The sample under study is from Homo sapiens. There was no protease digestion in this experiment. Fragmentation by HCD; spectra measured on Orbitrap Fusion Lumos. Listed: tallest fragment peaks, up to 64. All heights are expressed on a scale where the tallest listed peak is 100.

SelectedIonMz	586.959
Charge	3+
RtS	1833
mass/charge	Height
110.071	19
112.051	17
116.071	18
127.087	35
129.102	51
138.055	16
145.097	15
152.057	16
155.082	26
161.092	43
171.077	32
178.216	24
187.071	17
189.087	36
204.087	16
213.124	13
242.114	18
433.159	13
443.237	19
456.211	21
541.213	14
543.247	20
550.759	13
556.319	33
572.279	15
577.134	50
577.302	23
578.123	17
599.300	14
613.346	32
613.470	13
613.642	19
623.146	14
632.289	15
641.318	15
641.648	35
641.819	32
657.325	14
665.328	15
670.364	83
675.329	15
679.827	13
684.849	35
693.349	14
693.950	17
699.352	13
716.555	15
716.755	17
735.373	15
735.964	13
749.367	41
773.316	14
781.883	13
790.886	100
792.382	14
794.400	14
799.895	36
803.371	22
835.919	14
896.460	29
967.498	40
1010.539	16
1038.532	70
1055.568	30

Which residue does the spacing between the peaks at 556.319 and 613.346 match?
The gap comes to 57.027. The residue that fits is glycine (G), residue mass 57.021.

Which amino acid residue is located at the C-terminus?
Alanine, A.

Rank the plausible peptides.
1. SRAQLGGPEAAKSDETAA (0.99)

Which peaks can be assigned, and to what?
y2 161.092 | internal SDET 433.159 | b4 443.237 | b5 556.319 | b6 613.346 | b7 670.364 | b14^2+ 684.849 | b15^2+ 749.367 | b16-H2O^2+ 790.886 | y8 792.382 | b16^2+ 799.895 | b9 896.460 | b10 967.498 | a11 1010.539 | b11 1038.532